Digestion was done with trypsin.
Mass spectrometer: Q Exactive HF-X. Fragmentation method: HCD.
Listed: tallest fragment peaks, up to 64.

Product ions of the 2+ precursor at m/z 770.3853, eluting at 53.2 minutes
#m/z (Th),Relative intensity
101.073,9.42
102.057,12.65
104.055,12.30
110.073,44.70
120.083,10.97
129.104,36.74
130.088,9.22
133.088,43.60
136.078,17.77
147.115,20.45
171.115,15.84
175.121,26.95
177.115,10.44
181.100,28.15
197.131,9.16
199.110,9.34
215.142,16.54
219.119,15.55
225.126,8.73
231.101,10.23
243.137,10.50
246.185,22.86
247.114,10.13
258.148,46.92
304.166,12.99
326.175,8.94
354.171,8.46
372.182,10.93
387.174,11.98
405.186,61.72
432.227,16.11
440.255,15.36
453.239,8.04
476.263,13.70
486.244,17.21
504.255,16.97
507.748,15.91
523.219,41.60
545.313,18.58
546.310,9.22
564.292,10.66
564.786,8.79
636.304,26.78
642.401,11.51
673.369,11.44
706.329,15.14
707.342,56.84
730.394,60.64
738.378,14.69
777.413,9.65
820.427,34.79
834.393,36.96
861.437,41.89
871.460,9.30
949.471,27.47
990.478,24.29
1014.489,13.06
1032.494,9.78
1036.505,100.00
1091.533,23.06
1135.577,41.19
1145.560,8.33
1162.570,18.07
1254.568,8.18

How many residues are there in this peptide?
The peptide is 14 residues long.

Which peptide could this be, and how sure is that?
SGLM[Oxidation]VSEIALGC[Carbamidomethyl]MR
Reliability: very high
Close rivals: none

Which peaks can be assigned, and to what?
102.06 is immonium E, 104.06 is immonium M, 175.12 is y1, 258.15 is b3, 387.17 is b4-H2O, 405.19 is b4, 440.26 is b5-CH4SO, 476.26 is a5, 486.24 is b5-H2O, 504.26 is b5, 523.22 is y4, 636.30 is y5, 707.34 is y6, 738.38 is precursor-CH4SO²⁺, 820.43 is y7, 949.47 is y8, 1036.51 is y9, 1135.58 is y10
Likely interfering peptide: MPSAVGYQPTLATEMGQLQER, charge 3, m/z 769.72; its peaks: 304.17 is y2, 432.23 is y3, 545.31 is y4, 673.37 is y5, 706.33 is b7, 730.39 is y6, 834.39 is b8, 861.44 is y7, 990.48 is y8, 1032.49 is b10, 1091.53 is y9, 1162.57 is y10